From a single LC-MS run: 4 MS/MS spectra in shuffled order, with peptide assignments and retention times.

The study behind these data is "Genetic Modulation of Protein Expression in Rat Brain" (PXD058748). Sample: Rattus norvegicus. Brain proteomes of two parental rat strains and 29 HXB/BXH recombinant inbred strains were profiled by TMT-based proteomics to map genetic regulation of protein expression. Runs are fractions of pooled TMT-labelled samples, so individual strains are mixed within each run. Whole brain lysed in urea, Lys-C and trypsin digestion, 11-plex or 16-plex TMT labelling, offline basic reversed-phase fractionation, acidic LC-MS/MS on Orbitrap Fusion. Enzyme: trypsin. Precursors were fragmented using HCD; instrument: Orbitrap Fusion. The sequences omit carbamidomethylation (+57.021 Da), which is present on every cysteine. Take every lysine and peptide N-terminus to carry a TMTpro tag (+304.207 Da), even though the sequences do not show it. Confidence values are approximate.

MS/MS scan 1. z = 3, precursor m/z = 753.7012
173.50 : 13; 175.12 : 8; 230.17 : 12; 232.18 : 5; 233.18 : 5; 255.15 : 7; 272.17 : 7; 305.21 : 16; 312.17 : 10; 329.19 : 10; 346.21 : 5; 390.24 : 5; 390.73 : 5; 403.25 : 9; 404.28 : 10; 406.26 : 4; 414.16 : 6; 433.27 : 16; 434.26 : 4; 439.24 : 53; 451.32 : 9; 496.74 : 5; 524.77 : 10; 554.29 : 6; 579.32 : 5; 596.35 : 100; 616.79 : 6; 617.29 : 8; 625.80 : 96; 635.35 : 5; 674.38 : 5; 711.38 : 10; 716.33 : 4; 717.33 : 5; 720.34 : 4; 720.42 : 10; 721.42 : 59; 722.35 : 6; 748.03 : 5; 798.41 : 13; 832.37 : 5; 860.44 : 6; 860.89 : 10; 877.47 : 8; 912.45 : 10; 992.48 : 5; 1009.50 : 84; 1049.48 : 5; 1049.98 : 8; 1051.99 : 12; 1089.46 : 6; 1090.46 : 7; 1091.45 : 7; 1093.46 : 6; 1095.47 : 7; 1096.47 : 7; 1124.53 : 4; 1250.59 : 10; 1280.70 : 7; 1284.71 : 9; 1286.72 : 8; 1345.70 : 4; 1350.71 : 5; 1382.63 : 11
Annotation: 175.12 y1 +R, 272.17 y2 +P, 329.19 y3 +G, 596.35 y6 +GPL, 711.38 y7 +D, 798.41 y8 +S, 912.45 y9 +N, 1009.50 y10 +P, 1124.53 y11 +D, 1382.63 y14 +GNS, 346.21 b3++ +RTE, 877.47 b5 +AD, 439.24 b5++, 524.77 b7++ +GN, 1250.59 b9 +SD, 625.80 b9++, 832.37 b13++, 860.89 b14++ +G, 255.15 y2-NH3, 312.17 y3-NH3, 579.32 y6-NH3, 992.48 y10-NH3, 496.74 y10-NH3++, 674.38 b3-NH3, 860.44 b5-NH3, 616.79 b9-H2O++, 617.29 b9-NH3++, 722.35 b11-H2O++, 748.03 precursor-NH3+++, 414.16 int(NSDP), 305.21 cleaved tag
Interpretation: RTEADGNSDPNSDGPLGPR
Match confidence: 99%
tR = 18.7 min

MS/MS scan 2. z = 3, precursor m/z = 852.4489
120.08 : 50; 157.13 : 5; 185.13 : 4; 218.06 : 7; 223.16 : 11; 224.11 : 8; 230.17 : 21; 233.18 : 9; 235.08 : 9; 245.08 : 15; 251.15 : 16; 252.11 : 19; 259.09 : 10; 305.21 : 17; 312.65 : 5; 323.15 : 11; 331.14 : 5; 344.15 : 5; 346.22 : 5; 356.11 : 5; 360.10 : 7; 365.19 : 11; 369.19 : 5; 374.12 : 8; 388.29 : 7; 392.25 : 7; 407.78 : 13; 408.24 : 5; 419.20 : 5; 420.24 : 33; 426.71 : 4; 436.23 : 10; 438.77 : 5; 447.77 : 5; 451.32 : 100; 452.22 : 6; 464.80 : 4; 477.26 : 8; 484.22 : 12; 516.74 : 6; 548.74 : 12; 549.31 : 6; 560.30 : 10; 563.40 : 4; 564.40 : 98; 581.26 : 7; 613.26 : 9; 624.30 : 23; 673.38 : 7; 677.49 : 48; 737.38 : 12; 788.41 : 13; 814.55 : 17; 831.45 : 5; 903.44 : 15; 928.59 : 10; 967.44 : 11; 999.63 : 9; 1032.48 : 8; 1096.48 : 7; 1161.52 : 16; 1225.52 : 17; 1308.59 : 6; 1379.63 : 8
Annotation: 451.32 y1 +K, 564.40 y2 +I, 677.49 y3 +L, 814.55 y4 +H, 407.78 y4++, 928.59 y5 +N, 464.80 y5++, 999.63 y6 +A, 420.24 b1 +D, 477.26 b2 +G, 624.30 b3 +M[Oxidation], 737.38 b4 +L, 967.44 b6 +DD, 1096.48 b7 +E, 1225.52 b8 +E, 560.30 b3-CH4SO, 673.38 b4-CH4SO, 788.41 b5-CH4SO, 903.44 b6-CH4SO, 1032.48 b7-CH4SO, 1161.52 b8-CH4SO, 1308.59 b9-CH4SO, 1379.63 b10-CH4SO, 392.25 a1, 157.13 int(AL-CO), 185.13 int(AL), 223.16 int(HL-CO), 224.11 int(NH-CO), 245.08 int(DE), 251.15 int(HL), 252.11 int(NH), 259.09 int(EE), 323.15 int(ANH), 344.15 int(LDD), 356.11 int(DEE-H2O), 360.10 int(DDE), 365.19 int(NHL), 374.12 int(DEE), 436.23 int(LANH), 120.08 immonium F, 305.21 cleaved tag
Interpretation: DGM[Oxidation]LDDEEFALANHLIK
Match confidence: 99%
tR = 90.2 min

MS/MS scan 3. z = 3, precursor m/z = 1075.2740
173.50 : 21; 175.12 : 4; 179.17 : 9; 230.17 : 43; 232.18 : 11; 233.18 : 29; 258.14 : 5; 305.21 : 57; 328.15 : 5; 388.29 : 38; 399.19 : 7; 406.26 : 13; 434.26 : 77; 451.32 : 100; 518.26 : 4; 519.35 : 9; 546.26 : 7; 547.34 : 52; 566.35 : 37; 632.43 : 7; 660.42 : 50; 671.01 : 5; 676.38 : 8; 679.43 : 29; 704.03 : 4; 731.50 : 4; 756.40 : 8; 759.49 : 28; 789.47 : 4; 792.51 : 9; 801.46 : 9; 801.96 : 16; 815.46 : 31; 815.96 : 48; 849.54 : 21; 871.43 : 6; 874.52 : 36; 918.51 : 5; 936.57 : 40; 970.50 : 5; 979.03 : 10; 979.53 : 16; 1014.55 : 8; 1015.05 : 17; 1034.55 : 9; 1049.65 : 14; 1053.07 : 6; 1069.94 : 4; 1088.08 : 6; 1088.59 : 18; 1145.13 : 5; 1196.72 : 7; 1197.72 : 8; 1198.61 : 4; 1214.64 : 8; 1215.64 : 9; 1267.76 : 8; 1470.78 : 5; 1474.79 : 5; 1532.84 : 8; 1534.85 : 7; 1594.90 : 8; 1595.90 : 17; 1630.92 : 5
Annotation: 451.32 y1 +K, 566.35 y2 +D, 679.43 y3 +L, 792.51 y4 +L, 849.54 y5 +G, 936.57 y6 +S, 1049.65 y7 +I, 1196.72 y8 +F, 1267.76 y9 +A, 1594.90 y12 +PTE, 434.26 b1 +E, 547.34 b2 +L, 660.42 b3 +L, 759.49 b4 +V, 874.52 b5 +D, 1034.55 b6 +C, 815.46 b8++ +YK, 979.03 b11++ +PTE, 1014.55 b12++ +A, 1088.08 b13++ +F, 406.26 a1, 519.35 a2, 632.43 a3, 731.50 a4, 258.14 int(ISG), 328.15 int(PTE), 399.19 int(PTEA), 546.26 int(PTEAF), 756.40 int(CYK), 871.43 int(DCYK), 305.21 cleaved tag, 815.96 b8++ 13C, 979.53 b11++ 13C, 1015.05 b12++ 13C, 1197.72 y8 13C
Interpretation: ELLVDCYKPTEAFISGLLDK
Match confidence: 99%
tR = 99.5 min

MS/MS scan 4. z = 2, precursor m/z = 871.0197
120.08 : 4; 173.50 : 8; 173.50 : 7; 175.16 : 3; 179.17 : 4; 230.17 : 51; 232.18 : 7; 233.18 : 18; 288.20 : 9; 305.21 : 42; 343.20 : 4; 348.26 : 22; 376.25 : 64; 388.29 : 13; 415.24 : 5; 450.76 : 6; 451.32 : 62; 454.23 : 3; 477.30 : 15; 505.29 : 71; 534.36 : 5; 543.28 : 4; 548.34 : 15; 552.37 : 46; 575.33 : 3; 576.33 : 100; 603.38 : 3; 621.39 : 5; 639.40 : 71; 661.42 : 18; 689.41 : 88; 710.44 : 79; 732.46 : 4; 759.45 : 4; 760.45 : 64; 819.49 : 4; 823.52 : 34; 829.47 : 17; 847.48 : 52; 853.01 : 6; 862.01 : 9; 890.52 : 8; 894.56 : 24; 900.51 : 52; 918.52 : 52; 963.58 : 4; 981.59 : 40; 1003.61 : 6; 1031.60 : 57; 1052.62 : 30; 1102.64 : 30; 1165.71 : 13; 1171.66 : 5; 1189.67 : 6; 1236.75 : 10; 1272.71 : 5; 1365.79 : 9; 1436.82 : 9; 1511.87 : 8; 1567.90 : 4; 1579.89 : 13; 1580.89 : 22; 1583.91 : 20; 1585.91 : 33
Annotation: 451.32 y1 +K, 552.37 y2 +T, 639.40 y3 +S, 710.44 y4 +A, 823.52 y5 +I, 894.56 y6 +A, 981.59 y7 +S, 1052.62 y8 +A, 1165.71 y9 +L, 1236.75 y10 +A, 1365.79 y11 +E, 376.25 b1 +A, 505.29 b2 +E, 576.33 b3 +A, 689.41 b4 +L, 760.45 b5 +A, 847.48 b6 +S, 918.52 b7 +A, 1031.60 b8 +I, 1102.64 b9 +A, 1189.67 b10 +S, 534.36 y2-H2O, 621.39 y3-H2O, 963.58 y7-H2O, 829.47 b6-H2O, 900.51 b7-H2O, 1171.66 b10-H2O, 1272.71 b11-H2O, 348.26 a1, 477.30 a2, 548.34 a3, 661.42 a4, 732.46 a5, 819.49 a6, 890.52 a7, 1003.61 a8, 862.01 precursor-H2O++, 343.20 int(ALAS), 305.21 cleaved tag
Interpretation: AEALASAIASTK
Match confidence: 99%
tR = 83.2 min